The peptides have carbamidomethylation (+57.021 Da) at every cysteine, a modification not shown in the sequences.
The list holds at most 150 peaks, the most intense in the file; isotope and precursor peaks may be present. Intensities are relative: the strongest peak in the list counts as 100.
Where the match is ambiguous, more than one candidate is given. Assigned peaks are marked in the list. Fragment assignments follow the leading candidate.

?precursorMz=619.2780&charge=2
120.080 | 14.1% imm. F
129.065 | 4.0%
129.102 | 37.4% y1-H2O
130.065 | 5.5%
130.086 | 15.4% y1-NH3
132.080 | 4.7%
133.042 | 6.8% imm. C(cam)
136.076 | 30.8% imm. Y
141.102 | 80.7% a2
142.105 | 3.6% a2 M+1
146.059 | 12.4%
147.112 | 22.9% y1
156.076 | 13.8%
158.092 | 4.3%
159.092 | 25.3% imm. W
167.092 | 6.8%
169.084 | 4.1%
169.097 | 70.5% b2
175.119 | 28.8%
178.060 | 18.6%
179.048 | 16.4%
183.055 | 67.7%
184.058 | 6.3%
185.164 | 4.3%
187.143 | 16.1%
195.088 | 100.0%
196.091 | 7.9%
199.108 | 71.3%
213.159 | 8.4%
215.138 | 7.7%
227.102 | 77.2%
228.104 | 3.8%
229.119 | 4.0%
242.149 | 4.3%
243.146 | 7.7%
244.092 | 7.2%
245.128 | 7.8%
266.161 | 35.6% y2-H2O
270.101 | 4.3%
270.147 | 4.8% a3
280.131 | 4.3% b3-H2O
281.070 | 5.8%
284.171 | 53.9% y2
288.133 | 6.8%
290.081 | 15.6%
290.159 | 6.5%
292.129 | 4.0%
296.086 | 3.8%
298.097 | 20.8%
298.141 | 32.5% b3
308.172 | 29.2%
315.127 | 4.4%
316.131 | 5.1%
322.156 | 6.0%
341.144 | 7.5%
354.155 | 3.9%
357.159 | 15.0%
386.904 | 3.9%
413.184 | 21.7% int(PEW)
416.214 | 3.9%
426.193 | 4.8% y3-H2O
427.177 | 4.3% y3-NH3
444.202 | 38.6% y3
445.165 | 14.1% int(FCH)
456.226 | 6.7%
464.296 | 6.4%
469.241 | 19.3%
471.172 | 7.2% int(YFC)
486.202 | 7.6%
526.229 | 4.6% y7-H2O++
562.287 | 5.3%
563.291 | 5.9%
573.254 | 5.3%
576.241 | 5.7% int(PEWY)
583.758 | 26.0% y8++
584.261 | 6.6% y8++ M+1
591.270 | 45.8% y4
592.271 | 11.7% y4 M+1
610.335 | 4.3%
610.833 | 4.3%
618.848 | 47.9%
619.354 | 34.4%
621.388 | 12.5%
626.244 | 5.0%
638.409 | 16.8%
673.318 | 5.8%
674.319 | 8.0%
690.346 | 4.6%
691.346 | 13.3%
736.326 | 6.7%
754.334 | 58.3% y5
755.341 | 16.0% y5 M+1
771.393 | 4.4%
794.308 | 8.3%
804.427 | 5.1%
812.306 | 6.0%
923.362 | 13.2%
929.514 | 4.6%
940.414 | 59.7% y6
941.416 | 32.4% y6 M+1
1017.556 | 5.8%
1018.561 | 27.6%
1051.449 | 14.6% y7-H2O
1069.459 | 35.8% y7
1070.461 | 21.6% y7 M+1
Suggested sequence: APEWYFCHK, 0.99
Elemental formula: C59H76N14O14S
Theoretical neutral mass: 1236.5386 Da
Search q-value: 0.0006
Measured neutral mass: 1236.541 Da

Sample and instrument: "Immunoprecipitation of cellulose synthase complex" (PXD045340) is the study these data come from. The sample analysed here came from Arabidopsis thaliana. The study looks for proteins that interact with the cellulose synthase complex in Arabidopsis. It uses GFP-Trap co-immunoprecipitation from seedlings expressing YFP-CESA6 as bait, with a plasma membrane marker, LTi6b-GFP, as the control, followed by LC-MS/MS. The sample: material: seedlings; genotype: expressing LTi6b-GFP; treatment: control bait LTi6b-GFP; time: 10 days old; extract: GFP-Trap immunoprecipitation, on-bead trypsin digest. Protein digestion was performed with trypsin. These are HCD spectra acquired on Q Exactive.